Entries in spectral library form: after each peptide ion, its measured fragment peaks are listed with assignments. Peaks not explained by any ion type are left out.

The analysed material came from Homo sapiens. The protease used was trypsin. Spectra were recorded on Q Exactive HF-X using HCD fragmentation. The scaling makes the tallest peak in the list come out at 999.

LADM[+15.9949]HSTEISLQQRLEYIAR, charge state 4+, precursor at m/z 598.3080
688.885	999 [y11++]
175.118	575 [y1]
903.988	540 [y15++]
759.714	536 [y19+++]
745.429	385 [y12++]
645.368	344 [y10++]
588.824	277 [y9++]
649.018	267 [y16+++ isotope]
185.127	252 [b2]
736.028	244 [y18+++]
973.011	239 [y16++ isotope]
809.937	197 [y13++]
901.363	190 [b8]
648.679	186 [y16+++]
972.503	179 [y16++]
697.687	174 [y17+++]
Certainty: 0.99

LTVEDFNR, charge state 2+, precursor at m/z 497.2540
86.097	999 [imm L/I]
72.081	510 [imm V]
120.081	295 [imm F]
187.144	216 [a2]
779.359	182 [y6]
680.294	169 [y5]
215.138	165 [b2]
175.118	155 [y1]
102.055	132 [imm E]
84.045	91 [imm E-H2O]
551.256	90 [y4]
74.060	89 [imm T]
436.228	84 [y3]
197.127	83 [b2-H2O]
880.409	74 [y7]
296.193	34 [b3-H2O]
129.113	33 [imm R]
88.039	33 [imm D]
Certainty: 0.99

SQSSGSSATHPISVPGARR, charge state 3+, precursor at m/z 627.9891
833.932	999 [y17++]
216.097	584 [b2]
790.414	342 [y16++]
746.902	242 [y15++]
175.119	218 [y1]
824.924	144 [y17-H2O++]
199.071	114 [b2-NH3]
718.390	111 [y14++]
674.875	99 [y13++]
476.786	94 [y9++]
303.128	80 [b3]
556.328	68 [y5]
198.087	64 [b2-H2O]
545.316	62 [y10++]
952.565	59 [y9]
278.669	50 [y5++]
621.981	46 [prec-H2O+++]
935.535	43 [y9-NH3]
631.857	39 [y12++ isotope]
631.356	38 [y12++]
286.101	34 [b3-NH3]
188.103	33 [a2]
Certainty: 0.99